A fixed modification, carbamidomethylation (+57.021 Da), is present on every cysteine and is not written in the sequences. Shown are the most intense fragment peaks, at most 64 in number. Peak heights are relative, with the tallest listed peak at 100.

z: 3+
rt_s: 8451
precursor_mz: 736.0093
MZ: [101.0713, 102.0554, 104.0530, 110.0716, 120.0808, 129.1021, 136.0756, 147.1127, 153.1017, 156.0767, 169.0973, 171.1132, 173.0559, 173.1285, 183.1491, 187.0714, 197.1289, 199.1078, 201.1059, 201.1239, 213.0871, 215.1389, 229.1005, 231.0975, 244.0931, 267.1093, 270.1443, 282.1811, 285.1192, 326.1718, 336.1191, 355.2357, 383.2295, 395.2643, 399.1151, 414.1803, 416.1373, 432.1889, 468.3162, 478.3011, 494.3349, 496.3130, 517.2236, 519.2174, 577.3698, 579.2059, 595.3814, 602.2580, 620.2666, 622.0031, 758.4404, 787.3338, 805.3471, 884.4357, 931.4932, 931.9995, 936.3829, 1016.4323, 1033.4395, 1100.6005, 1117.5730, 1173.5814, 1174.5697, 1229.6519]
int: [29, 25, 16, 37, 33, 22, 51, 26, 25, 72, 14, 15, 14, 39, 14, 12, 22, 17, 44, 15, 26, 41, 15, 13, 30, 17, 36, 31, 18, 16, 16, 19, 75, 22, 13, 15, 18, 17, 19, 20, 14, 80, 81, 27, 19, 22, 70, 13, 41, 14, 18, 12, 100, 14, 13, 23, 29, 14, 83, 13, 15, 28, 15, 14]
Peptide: TPALIVYGDQDPMGQTSFEH
Reliability: 0.99
Modified residues: none; Backbone bonds with an ion: 14 of 19; Source protein: Putative protein-lysine deacylase ABHD14B (ABHD14B, Q96IU4); Organism: Homo sapiens
Annotation: y1 (156.08), y2 (285.12), y3 (432.19), y4 (519.22), y5 (620.27), y7 (805.35), y8 (936.38), y9 (1033.44), y9++ (517.22), b2 (199.11), b3 (270.14), b4 (383.23), b5 (496.31), b6 (595.38), b7 (758.44), b11 (1173.58), y2-H2O (267.11), y3-H2O (414.18), y5-H2O (602.26), y7-H2O (787.33), b5-H2O (478.30), b6-H2O (577.37), a2 (171.11), a4 (355.24), a5 (468.32), internal-PA (169.10), internal-GD (173.06), internal-PM-CO (201.11), internal-DP (213.09), internal-PM (229.10), internal-DQ (244.09), internal-PAL (282.18), internal-YGD (336.12), internal-PALI (395.26), internal-PALIV (494.33), Imm-Q (101.07), Imm-E (102.06), Imm-M (104.05), Imm-H (110.07), Imm-F (120.08), Imm-Y (136.08)

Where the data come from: Source species: Homo sapiens. Experimental condition: method: Q Exactive, LC-MS/MS. How were the ions fragmented? By HCD.